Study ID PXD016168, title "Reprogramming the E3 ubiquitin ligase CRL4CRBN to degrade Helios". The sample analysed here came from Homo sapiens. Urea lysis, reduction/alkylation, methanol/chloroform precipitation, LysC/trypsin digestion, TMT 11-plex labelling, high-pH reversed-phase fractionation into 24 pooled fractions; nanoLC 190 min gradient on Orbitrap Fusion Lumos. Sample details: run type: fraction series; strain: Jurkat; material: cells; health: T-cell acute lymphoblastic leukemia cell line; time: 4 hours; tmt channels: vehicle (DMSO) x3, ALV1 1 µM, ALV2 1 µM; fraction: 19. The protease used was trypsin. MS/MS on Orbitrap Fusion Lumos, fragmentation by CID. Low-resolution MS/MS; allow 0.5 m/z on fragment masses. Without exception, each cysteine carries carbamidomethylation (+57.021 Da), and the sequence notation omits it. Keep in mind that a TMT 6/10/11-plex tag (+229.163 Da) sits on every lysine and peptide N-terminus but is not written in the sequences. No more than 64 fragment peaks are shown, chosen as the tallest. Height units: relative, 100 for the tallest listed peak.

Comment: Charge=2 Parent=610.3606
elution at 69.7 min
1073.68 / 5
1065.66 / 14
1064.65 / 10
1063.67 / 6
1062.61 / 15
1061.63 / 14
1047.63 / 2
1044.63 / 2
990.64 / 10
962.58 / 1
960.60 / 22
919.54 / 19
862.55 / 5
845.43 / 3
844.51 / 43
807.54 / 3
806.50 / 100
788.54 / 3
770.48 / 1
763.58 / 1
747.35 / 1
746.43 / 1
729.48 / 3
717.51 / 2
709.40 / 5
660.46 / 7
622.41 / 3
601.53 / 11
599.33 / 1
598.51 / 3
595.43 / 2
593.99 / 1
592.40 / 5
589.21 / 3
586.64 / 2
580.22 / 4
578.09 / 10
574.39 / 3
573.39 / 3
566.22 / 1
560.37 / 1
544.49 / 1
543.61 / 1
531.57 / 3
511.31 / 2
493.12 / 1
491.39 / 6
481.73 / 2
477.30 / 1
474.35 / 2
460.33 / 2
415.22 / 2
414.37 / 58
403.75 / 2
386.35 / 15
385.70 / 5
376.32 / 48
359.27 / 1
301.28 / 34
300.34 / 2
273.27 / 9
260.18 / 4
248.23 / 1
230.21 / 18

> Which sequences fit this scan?
1. ALPSMDK (confident)

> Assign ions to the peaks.
806.50 y5
414.37 b2
376.32 y1
844.51 b6
301.28 b1
919.54 y6
386.35 a2
601.53 precursor-18^2
273.27 a1
491.39 y2
709.40 y4
788.54 y5-18
845.43 b6 M+1
729.48 b5
622.41 y3
598.51 b4
807.54 y5 M+1
511.31 b3
415.22 b2 M+1
599.33 b4 M+1

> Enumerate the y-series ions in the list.
y1, y2, y3, y4, y5 and y6.

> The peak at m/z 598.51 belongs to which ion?
The signal at m/z 598.51 corresponds to b4, namely the first 4 residues (ALPS), charge 1+.

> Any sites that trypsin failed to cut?
None.

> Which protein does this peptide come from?
Synergin gamma (SYNRG, Q9UMZ2), residues 507 to 513.